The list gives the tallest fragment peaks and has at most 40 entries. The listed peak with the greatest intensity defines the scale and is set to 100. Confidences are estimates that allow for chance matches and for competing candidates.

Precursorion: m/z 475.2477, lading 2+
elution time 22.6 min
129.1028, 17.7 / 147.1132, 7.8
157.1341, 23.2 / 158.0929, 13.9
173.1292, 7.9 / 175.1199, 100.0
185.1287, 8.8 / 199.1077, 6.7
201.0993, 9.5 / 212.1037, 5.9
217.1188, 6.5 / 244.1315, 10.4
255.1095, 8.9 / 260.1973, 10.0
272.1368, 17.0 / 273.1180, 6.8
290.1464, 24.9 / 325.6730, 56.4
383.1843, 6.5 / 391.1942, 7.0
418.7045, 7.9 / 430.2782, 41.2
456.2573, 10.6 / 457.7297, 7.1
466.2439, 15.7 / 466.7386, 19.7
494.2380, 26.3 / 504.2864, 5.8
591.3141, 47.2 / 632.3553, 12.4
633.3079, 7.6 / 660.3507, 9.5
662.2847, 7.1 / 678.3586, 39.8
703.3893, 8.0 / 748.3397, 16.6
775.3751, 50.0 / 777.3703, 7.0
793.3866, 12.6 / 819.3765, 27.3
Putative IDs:
* LADRGFDR [firm, 99%]
PTMs: none; Molecular formula: C40H64N14O13; Monoisotopic mass: 948.4777 Da; Bonds covered: 6 of 7; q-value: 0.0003; Precursor neutral mass: 948.481 Da; Cleavage: one end was not made by the enzyme; Order taken from the database: G5-F6
What each peak is:
129.1028, 17.7 ? / 147.1132, 7.8 ?
157.1341, 23.2 a2 / 158.0929, 13.9 y1-NH3
173.1292, 7.9 ? / 175.1199, 100.0 y1
185.1287, 8.8 b2 / 199.1077, 6.7 ?
201.0993, 9.5 ? / 212.1037, 5.9 ?
217.1188, 6.5 ? / 244.1315, 10.4 ?
255.1095, 8.9 ? / 260.1973, 10.0 ?
272.1368, 17.0 y2-H2O / 273.1180, 6.8 y2-NH3
290.1464, 24.9 y2 / 325.6730, 56.4 y5^2+
383.1843, 6.5 y6^2+ / 391.1942, 7.0 ?
418.7045, 7.9 y7^2+ / 430.2782, 41.2 ?
456.2573, 10.6 b4 / 457.7297, 7.1 ?
466.2439, 15.7 p-H2O^2+ / 466.7386, 19.7 p-NH3^2+
494.2380, 26.3 y4 / 504.2864, 5.8 ?
591.3141, 47.2 ? / 632.3553, 12.4 a6
633.3079, 7.6 y5-NH3 / 660.3507, 9.5 b6
662.2847, 7.1 ? / 678.3586, 39.8 ?
703.3893, 8.0 ? / 748.3397, 16.6 y6-NH3
775.3751, 50.0 b7 / 777.3703, 7.0 ?
793.3866, 12.6 ? / 819.3765, 27.3 y7-NH3

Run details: Organism: Homo sapiens. Experimental condition: material: lens fiber cells; extract: urea-insoluble fraction; lens region: inner nucleus. The protease used was trypsin. Acquisition: HCD on Q Exactive.